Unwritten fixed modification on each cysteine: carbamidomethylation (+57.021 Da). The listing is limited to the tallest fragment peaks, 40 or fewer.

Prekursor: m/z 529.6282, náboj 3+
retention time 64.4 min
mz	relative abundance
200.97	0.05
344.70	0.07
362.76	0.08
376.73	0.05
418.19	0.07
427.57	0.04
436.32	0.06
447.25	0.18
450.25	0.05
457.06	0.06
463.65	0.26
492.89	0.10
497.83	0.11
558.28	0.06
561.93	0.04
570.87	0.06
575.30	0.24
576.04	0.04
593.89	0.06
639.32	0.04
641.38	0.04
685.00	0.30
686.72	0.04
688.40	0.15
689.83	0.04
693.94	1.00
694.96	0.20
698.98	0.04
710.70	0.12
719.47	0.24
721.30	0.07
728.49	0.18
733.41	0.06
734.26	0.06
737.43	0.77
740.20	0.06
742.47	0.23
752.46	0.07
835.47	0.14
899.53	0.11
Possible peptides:
  LSSLHTLFLQWNK - very strong
Modifications: none | Formula: C75H115N19O19 | Monoisotopic mass: 1585.8617 Da | Precursor mass error: +0.7 ppm | Intensity explained: 67% | Backbone bonds with an ion: 8 of 12 | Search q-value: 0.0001 | Precursor neutral mass: 1585.863 Da | Residues the ladder does not order: S3-L4, H5-T6, W11-K13
Explained peaks: 693.94 is y11^2, 737.43 is y12^2, 685.00 is y11-H2O^2, 575.30 is y4, 728.49 is y12-H2O^2, 447.25 is y3, 688.40 is y5, 835.47 is y6, 899.53 is b8, 497.83 is b9-H2O^2, 344.70 is y5^2, 752.46 is b7, 418.19 is y6^2, 593.89 is y9^2, 570.87 is b10^2, 558.28 is y4-NH3, 450.25 is b8^2, 376.73 is b7^2, 641.38 is y10-H2O^2, 639.32 is b6, 561.93 is b10-H2O^2

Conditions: Species in the dataset: Mus musculus and Rattus norvegicus. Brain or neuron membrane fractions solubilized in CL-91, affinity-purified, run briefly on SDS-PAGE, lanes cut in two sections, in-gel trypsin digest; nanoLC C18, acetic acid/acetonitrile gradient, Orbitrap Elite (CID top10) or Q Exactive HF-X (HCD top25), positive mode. Recorded for this sample: material: brain membrane fraction; treatment: affinity purification with anti-NRX1-3; method: Orbitrap Elite, CID top10. Digestion of the proteins employed trypsin. MS2 resolution: low (0.5 m/z tolerance).